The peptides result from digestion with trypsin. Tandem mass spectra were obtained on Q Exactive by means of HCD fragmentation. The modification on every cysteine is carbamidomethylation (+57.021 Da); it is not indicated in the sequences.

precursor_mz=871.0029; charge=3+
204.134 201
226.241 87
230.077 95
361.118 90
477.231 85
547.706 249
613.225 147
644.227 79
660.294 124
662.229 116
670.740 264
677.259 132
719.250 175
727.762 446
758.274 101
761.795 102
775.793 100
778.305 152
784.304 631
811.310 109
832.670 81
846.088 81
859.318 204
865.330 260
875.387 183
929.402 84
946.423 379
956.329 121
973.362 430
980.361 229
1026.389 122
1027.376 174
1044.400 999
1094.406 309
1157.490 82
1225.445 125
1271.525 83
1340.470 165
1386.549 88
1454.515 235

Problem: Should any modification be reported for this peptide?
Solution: Yes, the peptide carries oxidation on M1 and phosphorylation on S18.

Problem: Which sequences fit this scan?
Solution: {"M(ox)DREETSDNMDNIANTNS(ph)GSEGK": 0.85, "M(ox)DREETSDNMDNIANTNSGS(ph)EGK": 0.10}
Same sequence; the site is what is uncertain.

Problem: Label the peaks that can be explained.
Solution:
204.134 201 y2
226.241 87 unknown
230.077 95 internal DN
361.118 90 internal DNM
477.231 85 y5
547.706 249 b9++
613.225 147 b10++
644.227 79 y6
660.294 124 y7-H3PO4
662.229 116 b11-NH3++
670.740 264 b11++
677.259 132 b5
719.250 175 b12-NH3++
727.762 446 b12++
758.274 101 y7
761.795 102 unknown
775.793 100 b13-NH3++
778.305 152 b6
784.304 631 b13++
811.310 109 b14-NH3++
832.670 81 unknown
846.088 81 unknown
859.318 204 y8
865.330 260 b7
875.387 183 y9-H3PO4
929.402 84 unknown
946.423 379 y10-H3PO4
956.329 121 y9-NH3
973.362 430 y9
980.361 229 b8
1026.389 122 y10-H2O
1027.376 174 y10-NH3
1044.400 999 y10
1094.406 309 b9
1157.490 82 y11
1225.445 125 b10
1271.525 83 y12
1340.470 165 b11
1386.549 88 y13
1454.515 235 b12

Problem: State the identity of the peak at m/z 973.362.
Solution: That's y9 at m/z 973.362, in other words the last 9 residues (NTNSGSEGK), charge 1+.

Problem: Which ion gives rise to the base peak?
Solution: You are looking at y10 at m/z 1044.400, which corresponds to the last 10 residues (ANTNSGSEGK), charge 1+.

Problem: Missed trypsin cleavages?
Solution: 1 found, after R3.

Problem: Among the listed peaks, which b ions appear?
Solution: b5, b6, b7, b8, b9, b10, b11, b12 and b13.